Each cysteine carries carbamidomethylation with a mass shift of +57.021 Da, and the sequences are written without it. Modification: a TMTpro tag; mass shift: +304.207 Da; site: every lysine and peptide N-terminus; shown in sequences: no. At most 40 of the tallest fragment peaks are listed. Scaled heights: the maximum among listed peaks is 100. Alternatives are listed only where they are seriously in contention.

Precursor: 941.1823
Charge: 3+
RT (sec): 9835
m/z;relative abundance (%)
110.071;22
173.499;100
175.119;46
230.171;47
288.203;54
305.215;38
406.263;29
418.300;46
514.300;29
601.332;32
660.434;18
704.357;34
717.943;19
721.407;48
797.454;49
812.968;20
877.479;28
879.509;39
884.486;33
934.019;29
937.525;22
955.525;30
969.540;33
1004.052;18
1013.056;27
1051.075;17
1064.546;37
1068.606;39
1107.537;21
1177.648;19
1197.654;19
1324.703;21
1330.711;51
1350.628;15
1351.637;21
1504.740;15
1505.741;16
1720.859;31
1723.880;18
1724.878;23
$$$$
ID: TLSDVEDQKELASPVSPELR
Chance of being right: 0.99
Not ruled out: none close
Modifications: only the fixed ones | Theoretical neutral mass: 2820.5366 Da | Precursor mass error: -4.1 ppm | Cleavages seen: 12 of 19 | From protein: E3 ubiquitin-protein ligase UBR4 (Ubr4, A2AN08) | Position in protein: 166-185 | Species: Mus musculus
Assigned peaks:
175.12: y1+
288.20: y2+
305.22: tag ion
406.26: b1+
514.30: y4+
601.33: y5+
721.41: b4+
797.45: y7+
877.48: b10++
879.51: y13++
884.49: y8+
934.02: b11++
955.53: y9+
969.54: b12++
1004.05: b13-H2O++
1013.06: b13++
1051.08: y16++
1064.55: b7+
1068.61: y10+
1197.65: y11+

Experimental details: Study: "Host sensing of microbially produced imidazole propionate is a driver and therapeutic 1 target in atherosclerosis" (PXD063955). Material from Mus musculus was analysed. Peptides were produced with trypsin as the protease. For these measurements the instrument was Orbitrap Fusion and fragmentation was done by HCD.